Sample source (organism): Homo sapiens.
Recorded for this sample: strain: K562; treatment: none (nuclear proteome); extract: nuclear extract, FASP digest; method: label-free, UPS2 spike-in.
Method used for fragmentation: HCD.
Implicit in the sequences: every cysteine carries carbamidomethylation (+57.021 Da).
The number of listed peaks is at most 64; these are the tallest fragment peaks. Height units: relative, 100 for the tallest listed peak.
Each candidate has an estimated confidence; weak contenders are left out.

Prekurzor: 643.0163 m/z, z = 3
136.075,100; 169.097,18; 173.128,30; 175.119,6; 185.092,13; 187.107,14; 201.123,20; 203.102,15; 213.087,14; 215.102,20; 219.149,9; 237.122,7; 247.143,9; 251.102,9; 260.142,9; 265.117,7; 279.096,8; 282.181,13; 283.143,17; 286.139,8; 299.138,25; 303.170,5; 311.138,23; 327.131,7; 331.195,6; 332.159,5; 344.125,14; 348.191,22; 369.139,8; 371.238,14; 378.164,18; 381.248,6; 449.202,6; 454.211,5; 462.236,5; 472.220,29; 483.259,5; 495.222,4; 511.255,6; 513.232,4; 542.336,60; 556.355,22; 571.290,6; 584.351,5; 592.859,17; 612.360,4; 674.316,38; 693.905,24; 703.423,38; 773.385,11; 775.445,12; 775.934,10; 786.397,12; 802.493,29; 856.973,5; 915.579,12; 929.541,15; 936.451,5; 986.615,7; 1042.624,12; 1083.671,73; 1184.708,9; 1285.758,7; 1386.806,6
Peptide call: VDYYTTTPALVFGKPVR, 99%
Modifications: none; Mass error: +1.0 ppm; Share of listed intensity explained: 64%; Source protein: Matrin-3 (MATR3, P43243); Protein positions: 451-467; Species: Homo sapiens; Residues the ladder does not order: V1-D2, G13-K14, P15-V16
Matched peaks:
136.075,100 "imm(Y)"; 169.097,18 "PA internal"; 173.128,30 "none"; 175.119,6 "y_1"; 185.092,13 "TT-H2O internal"; 187.107,14 "a_2"; 201.123,20 "none"; 203.102,15 "TT internal"; 213.087,14 "none"; 215.102,20 "b_2"; 219.149,9 "VF-CO internal"; 237.122,7 "YT-CO internal"; 247.143,9 "VF internal"; 251.102,9 "DY-CO internal"; 260.142,9 "none"; 265.117,7 "YT internal"; 279.096,8 "DY internal"; 282.181,13 "PAL internal"; 283.143,17 "none"; 286.139,8 "none"; 299.138,25 "YY-CO internal"; 303.170,5 "none"; 311.138,23 "none"; 327.131,7 "YY internal"; 331.195,6 "none"; 332.159,5 "none"; 344.125,14 "none"; 348.191,22 "none"; 369.139,8 "none"; 371.238,14 "y_3"; 378.164,18 "b_3"; 381.248,6 "PALV internal"; 449.202,6 "none"; 454.211,5 "none"; 462.236,5 "none"; 472.220,29 "none"; 483.259,5 "none"; 495.222,4 "none"; 511.255,6 "none"; 513.232,4 "none"; 542.336,60 "y_10²⁺"; 556.355,22 "y_5"; 571.290,6 "none"; 584.351,5 "y_11-NH3²⁺"; 592.859,17 "y_11²⁺"; 612.360,4 "none"; 674.316,38 "none"; 693.905,24 "y_13²⁺"; 703.423,38 "y_6"; 773.385,11 "none"; 775.445,12 "y_14²⁺"; 775.934,10 "none"; 786.397,12 "none"; 802.493,29 "y_7"; 856.973,5 "y_15²⁺"; 915.579,12 "y_8"; 929.541,15 "none"; 936.451,5 "none"; 986.615,7 "y_9"; 1042.624,12 "none"; 1083.671,73 "y_10"; 1184.708,9 "y_11"; 1285.758,7 "y_12"; 1386.806,6 "y_13"